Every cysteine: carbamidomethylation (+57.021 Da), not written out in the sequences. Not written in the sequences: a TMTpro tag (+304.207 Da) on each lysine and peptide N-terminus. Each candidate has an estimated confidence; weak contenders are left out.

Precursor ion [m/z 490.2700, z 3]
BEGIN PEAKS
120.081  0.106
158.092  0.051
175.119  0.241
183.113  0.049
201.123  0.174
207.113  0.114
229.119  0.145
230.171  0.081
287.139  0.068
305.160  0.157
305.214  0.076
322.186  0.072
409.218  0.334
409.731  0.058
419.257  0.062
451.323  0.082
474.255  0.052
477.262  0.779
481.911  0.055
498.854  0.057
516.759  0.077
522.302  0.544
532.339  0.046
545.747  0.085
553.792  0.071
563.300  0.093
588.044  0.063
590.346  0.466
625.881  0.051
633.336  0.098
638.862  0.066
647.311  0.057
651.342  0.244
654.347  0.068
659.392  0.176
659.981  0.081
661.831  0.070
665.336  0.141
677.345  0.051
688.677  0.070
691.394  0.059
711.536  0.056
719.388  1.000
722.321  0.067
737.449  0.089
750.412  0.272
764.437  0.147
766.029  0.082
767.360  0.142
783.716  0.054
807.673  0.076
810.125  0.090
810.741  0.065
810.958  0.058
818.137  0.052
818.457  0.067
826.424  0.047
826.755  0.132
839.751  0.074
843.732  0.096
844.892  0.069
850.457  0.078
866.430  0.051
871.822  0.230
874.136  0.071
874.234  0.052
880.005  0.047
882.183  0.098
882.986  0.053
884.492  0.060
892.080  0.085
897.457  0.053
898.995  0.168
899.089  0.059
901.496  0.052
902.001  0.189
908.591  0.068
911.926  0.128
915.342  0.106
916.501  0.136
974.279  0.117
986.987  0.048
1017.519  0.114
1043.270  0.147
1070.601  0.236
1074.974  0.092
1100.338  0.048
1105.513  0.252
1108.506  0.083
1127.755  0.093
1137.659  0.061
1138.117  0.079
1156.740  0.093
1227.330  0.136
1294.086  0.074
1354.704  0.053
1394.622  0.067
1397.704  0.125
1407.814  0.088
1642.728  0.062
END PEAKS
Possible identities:
#1 GDLEVELSFR	99%
Modified residues: only the fixed ones
Intensity explained: 38%
Backbone bonds with an ion: 8 of 9
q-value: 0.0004
Protein match: Vinexin (SORBS3, O60504)
Location: 467-476
Protein's organism: Homo sapiens
Observed mass: 1467.788 Da
Assigned peaks: y1 at 175.119 | y2 at 322.186 | y3 at 409.218 | y4 at 522.302 | y5 at 651.342 | y6 at 750.412 | b2 at 477.262 | b3 at 590.346 | b4 at 719.388 | b5 at 818.457 | y1-NH3 at 158.092 | y2-NH3 at 305.160 | y5-H2O at 633.336 | a4 at 691.394 | immonium F at 120.081 | whole tag at 305.214

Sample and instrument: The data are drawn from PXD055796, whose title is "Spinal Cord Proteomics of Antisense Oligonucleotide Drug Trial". The sample derives from Homo sapiens. Sample details: run type: fraction series; material: spinal cord tissue; extract: high-pH reversed-phase peptide fraction; fraction: 60. The protease here was trypsin. How were the spectra acquired? On Orbitrap Astral, using HCD.